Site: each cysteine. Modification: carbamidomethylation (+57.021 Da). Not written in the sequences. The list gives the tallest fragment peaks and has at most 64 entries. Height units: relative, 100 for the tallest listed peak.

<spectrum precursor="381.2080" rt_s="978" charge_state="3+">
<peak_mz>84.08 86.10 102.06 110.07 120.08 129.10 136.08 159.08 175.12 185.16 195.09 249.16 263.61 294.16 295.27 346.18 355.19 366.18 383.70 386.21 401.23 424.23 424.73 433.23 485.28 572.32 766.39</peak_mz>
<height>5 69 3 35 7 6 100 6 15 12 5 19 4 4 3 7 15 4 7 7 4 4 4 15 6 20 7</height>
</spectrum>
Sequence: YLVGHSVGGPR
Assignment confidence: confident, 99%
Not ruled out: none
Modifications: none | Elemental formula: C51H80N16O14 | Monoisotopic mass: 1140.6040 Da | Mass error: -1.6 ppm | Share of listed intensity explained: 86% | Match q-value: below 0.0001 | Protein match: Polysaccharide autokinase-related protein hfsB (hfsB, A0A0H3CAV0) | Residues: 115-125 | Stretches of unproven order: Y1-L2, G8-P10
Peaks accounted for:
y1: 175.12
y4: 386.21
y5: 485.28
y6: 572.32
y7^2: 355.19
y8: 766.39
y8^2: 383.70
y9^2: 433.23
y7-18^2: 346.18
y9-18^2: 424.23
y9-17^2: 424.73
a2: 249.16
GH internal: 195.09
VGH internal: 294.16
imm. L/I: 86.10
imm. H: 110.07
imm. Y: 136.08

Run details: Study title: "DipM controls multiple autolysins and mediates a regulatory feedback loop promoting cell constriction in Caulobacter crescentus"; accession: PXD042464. Origin (species): Caulobacter vibrioides. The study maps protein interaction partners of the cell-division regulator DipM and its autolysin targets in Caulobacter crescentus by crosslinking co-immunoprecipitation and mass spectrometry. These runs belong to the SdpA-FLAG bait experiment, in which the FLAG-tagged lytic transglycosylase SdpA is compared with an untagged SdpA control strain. The sample: strain: NA1000 derivative; material: cells; extract: anti-FLAG co-immunoprecipitation after formaldehyde crosslinking. Protein digestion was performed with trypsin. Instrument = Q Exactive Plus; fragmentation = HCD.